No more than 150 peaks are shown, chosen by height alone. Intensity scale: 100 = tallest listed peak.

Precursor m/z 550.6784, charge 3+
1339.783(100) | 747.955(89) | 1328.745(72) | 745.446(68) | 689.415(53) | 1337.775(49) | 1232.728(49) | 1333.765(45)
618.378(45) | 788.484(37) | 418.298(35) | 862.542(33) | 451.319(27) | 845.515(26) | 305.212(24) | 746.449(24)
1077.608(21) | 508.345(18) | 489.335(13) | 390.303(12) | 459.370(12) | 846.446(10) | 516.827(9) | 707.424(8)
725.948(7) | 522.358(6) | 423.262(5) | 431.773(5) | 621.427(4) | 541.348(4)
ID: [TMTpro]-IAEAVPGRTK[TMTpro] (99%)
PTMs: a TMTpro tag on the N-terminus and a TMTpro tag on K10
Elemental formula: C61[13C]14H130N16[15N]4O20
Theoretical neutral mass: 1649.0121 Da
Cleavages seen: 6 of 9
Measured neutral mass: 1649.013 Da
Marked peaks:
* 305.212 = intact tag
* 390.303 = a1
* 418.298 = b1
* 423.262 = y5-NH3++
* 431.773 = y5++
* 451.319 = y1
* 489.335 = b2
* 516.827 = y7++
* 618.378 = b3
* 689.415 = b4
* 788.484 = b5
* 845.515 = y5-NH3
* 862.542 = y5
* 1232.728 = y9

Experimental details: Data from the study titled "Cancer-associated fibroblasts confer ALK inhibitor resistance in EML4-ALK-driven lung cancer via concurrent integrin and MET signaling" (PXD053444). Origin (species): Homo sapiens. Experimental condition: run type: fraction series; extract: whole proteome (no phospho-enrichment); tmt channels: vehicle (DMSO) or ALK inhibitor (AL1), monoculture or coculture with fibroblasts, 4 replicates each; fraction: 18. Proteolytic enzyme: trypsin. Source instrument: Q Exactive.